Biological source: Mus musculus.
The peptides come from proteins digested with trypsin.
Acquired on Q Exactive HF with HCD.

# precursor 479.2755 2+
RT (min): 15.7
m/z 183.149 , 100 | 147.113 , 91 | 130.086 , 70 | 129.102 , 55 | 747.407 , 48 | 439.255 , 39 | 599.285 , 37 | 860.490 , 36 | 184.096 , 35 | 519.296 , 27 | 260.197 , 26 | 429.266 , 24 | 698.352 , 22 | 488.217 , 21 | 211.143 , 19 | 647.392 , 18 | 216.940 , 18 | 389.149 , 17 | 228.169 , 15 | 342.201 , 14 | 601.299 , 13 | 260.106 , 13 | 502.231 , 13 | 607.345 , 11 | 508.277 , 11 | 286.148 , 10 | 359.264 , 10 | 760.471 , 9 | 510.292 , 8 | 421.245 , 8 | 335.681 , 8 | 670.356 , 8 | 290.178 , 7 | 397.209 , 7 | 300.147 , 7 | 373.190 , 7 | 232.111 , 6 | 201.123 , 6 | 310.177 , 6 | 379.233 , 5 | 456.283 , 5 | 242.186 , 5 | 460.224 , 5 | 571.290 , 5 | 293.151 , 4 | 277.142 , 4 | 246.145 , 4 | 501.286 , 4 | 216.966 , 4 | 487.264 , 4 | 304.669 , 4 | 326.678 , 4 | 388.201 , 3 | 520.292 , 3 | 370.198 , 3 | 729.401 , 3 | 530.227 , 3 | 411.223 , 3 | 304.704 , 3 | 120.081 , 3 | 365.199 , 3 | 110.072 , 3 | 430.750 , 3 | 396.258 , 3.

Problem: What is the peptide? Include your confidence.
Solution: PLK[+100.0160]C[+57.0215]VIK
Match confidence: fairly confident, 90%

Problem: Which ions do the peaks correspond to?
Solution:
m/z 129.102: y_1-H2O
m/z 130.086: y_1-NH3
m/z 147.113: y_1
m/z 183.149: a_2
m/z 211.143: b_2
m/z 232.111: int C[+57.0215]V-CO
m/z 242.186: y_2-H2O
m/z 260.106: int C[+57.0215]V
m/z 260.197: y_2
m/z 300.147: b_4++
m/z 342.201: int LK[+100.0160]
m/z 359.264: y_3
m/z 373.190: int C[+57.0215]VI
m/z 389.149: int K[+100.0160]C[+57.0215]
m/z 421.245: b_3-H2O
m/z 430.750: y_6++
m/z 439.255: b_3
m/z 488.217: int K[+100.0160]C[+57.0215]V
m/z 501.286: y_4-H2O
m/z 502.231: int LK[+100.0160]C[+57.0215]
m/z 519.296: y_4
m/z 571.290: a_4
m/z 599.285: b_4
m/z 601.299: int LK[+100.0160]C[+57.0215]V
m/z 670.356: a_5
m/z 698.352: b_5
m/z 747.407: y_5
m/z 860.490: y_6

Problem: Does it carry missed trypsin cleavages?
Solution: No.

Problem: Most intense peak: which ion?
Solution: Ion a_2 is the peak at m/z 183.149: the first 2 residues (PL), charge 1+, minus CO.

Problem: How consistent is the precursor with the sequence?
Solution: The error is 0.0 ppm relative to the theoretical m/z of 479.2755.